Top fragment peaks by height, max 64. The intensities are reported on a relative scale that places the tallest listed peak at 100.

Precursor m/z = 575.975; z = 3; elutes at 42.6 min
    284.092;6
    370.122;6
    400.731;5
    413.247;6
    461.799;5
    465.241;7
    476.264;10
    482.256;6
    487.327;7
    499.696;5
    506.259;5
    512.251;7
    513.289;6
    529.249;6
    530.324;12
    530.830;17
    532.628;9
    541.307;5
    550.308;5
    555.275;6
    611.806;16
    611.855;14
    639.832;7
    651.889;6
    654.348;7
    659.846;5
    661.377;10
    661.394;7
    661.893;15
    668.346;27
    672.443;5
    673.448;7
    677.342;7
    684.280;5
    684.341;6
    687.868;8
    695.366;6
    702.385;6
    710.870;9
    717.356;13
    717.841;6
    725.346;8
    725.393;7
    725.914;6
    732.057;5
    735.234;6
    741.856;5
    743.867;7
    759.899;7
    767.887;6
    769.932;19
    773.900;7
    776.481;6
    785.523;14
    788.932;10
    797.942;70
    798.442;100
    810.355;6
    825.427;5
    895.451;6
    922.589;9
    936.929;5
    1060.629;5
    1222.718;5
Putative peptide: MGSEVYHHLK[Carbamidomethyl]NLIK, very likely
Mods: carbamidomethylation on K10; Formula: C77H124N22O21S; Calculated mass: 1724.9032 Da; Intensity explained: 43%; Bonds covered: 10 of 13; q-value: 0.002; Measured neutral mass: 1724.903 Da
Labelled peaks:
    284.092;6 = ?
    370.122;6 = ?
    400.731;5 = ?
    413.247;6 = ?
    461.799;5 = y7(2+)
    465.241;7 = ?
    476.264;10 = ?
    482.256;6 = ?
    487.327;7 = y4
    499.696;5 = ?
    506.259;5 = ?
    512.251;7 = ?
    513.289;6 = y12(3+)
    529.249;6 = ?
    530.324;12 = y8(2+)
    530.830;17 = ?
    532.628;9 = ?
    541.307;5 = ?
    550.308;5 = internal HLK[Carbamidomethyl]N
    555.275;6 = ?
    611.806;16 = ?
    611.855;14 = y9(2+)
    639.832;7 = ?
    651.889;6 = ?
    654.348;7 = ?
    659.846;5 = ?
    661.377;10 = ?
    661.394;7 = y10(2+)
    661.893;15 = ?
    668.346;27 = ?
    672.443;5 = y5
    673.448;7 = ?
    677.342;7 = ?
    684.280;5 = ?
    684.341;6 = ?
    687.868;8 = ?
    695.366;6 = ?
    702.385;6 = ?
    710.870;9 = ?
    717.356;13 = ?
    717.841;6 = ?
    725.346;8 = b12-NH3(2+)
    725.393;7 = ?
    725.914;6 = y11(2+)
    732.057;5 = ?
    735.234;6 = ?
    741.856;5 = ?
    743.867;7 = ?
    759.899;7 = ?
    767.887;6 = ?
    769.932;19 = ?
    773.900;7 = ?
    776.481;6 = ?
    785.523;14 = y6
    788.932;10 = y13-H2O(2+)
    797.942;70 = y13(2+)
    798.442;100 = y13(2+) isotope
    810.355;6 = ?
    825.427;5 = ?
    895.451;6 = ?
    922.589;9 = y7
    936.929;5 = ?
    1060.629;5 = ?
    1222.718;5 = y9

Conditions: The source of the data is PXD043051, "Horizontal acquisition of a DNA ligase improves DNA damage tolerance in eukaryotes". The sample material stems from Adineta vaga. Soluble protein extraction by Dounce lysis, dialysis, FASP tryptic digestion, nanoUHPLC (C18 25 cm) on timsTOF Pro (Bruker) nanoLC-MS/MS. Recorded for this sample: material: whole animal soluble protein extract. The peptides result from digestion with trypsin. Instrument | timsTOF Pro.